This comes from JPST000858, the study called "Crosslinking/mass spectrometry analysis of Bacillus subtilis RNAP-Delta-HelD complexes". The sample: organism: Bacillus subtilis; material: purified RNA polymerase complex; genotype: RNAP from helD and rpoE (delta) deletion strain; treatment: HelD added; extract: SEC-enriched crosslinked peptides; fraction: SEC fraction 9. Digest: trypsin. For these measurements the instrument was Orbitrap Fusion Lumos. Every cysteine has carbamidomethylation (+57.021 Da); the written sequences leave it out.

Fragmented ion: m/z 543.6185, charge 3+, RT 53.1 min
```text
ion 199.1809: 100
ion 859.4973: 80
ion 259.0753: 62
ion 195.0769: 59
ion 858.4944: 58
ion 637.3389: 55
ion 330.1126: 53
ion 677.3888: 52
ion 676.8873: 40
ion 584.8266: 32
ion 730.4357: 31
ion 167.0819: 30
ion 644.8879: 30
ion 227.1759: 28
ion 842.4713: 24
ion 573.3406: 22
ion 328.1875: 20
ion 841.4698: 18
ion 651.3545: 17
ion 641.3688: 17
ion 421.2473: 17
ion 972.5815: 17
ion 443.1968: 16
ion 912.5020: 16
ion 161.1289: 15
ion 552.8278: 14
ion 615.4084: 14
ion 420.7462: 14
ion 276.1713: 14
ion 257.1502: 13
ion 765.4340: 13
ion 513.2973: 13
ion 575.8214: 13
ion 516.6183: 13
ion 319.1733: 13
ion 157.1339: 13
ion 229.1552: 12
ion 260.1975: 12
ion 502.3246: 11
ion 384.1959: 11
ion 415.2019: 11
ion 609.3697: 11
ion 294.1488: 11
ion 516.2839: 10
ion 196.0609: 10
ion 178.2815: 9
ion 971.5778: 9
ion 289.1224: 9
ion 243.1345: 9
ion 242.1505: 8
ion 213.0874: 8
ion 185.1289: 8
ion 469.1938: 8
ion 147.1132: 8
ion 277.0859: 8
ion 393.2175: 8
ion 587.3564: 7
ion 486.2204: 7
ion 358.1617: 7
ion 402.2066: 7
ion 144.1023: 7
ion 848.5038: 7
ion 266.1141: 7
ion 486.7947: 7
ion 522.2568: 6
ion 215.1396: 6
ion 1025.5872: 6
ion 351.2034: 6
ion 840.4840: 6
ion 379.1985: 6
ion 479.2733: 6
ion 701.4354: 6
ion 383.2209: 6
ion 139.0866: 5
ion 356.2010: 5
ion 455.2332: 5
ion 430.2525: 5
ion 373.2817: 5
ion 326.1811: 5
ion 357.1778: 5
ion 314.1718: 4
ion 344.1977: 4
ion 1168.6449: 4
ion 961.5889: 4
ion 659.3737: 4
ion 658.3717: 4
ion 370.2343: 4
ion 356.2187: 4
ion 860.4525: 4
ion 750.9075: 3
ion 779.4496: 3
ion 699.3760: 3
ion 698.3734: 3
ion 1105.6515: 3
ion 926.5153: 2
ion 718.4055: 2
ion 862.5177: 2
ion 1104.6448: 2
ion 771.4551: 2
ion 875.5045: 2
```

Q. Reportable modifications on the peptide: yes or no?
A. Yes. Modification entry: oxidation on M2 and oxidation on M12.

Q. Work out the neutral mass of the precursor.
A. 1627.834 Da, which is the difference m/z − 1.00728 multiplied by 3.

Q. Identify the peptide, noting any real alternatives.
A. EM[Oxidation]ALELFKPFIM[Oxidation]K (high, 99%)

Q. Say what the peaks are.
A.
y1: 147.1132
b2-CH4SO: 213.0874
b2-H2O: 259.0753
b2: 277.0859
y2: 294.1488
y5^2+: 326.1811
b3-H2O: 330.1126
b4-H2O: 443.1968
y9-CH4SO^2+: 552.8278
y9-H2O^2+: 575.8214
y9^2+: 584.8266
y5-CH4SO: 587.3564
y10-CH4SO^2+: 609.3697
y10^2+: 641.3688
y11-CH4SO^2+: 644.8879
y5: 651.3545
y11^2+: 676.8873
y11^2+ M+1: 677.3888
y6: 779.4496
y7-CH4SO: 862.5177
y7: 926.5153
y9-CH4SO: 1104.6448
y9-CH4SO M+1: 1105.6515
y9: 1168.6449

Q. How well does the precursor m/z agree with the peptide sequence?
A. The calculated value is m/z 543.6191, and the resulting error is -1.0 ppm.

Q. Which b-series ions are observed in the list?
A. b2.